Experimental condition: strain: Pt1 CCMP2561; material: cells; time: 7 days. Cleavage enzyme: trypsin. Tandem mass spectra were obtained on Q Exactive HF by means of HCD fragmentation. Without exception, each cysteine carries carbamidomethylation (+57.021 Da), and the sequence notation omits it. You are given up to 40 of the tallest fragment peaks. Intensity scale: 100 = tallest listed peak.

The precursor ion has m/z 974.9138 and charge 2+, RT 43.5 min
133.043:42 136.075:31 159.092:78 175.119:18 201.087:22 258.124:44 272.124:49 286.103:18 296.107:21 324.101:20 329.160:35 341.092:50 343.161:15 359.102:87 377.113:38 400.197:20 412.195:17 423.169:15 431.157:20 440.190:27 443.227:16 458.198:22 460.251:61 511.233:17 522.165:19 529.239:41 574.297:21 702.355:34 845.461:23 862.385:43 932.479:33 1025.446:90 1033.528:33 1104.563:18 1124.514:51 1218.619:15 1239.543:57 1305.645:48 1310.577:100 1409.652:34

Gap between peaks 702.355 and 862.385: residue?
The gap is 160.030, which matches cysteine (C) with carbamidomethylation, residue mass 160.031.

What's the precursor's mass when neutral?
Applying (m/z − 1.00728) × 2 yields 1947.813 Da.

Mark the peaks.
175.12 y1 | 460.25 y4 | 574.30 y5 | 702.36 y7 | 862.39 y8 | 1025.45 y9 | 1124.51 y10 | 1239.54 y11 | 1310.58 y12 | 1409.65 y13 | 377.11 b3 | 443.23 y4-NH3 | 359.10 b3-H2O | 522.17 b4-H2O | 296.11 internal CY-CO | 324.10 internal CY | 423.17 internal CYV | 133.04 Imm-C(cam) | 136.08 Imm-Y

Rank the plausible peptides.
ESCYVADVYCGANPSTR (99%)

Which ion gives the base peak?
Assignment for m/z 1310.577: y12, i.e. the last 12 residues (ADVYCGANPSTR), charge 1+.

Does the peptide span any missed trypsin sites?
None.

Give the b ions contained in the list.
b3.

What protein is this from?
phosphoenolpyruvate carboxykinase (ATP) (ptpepck, F1SXA3), residues 185 to 201; number of other genes with the same peptide: 1.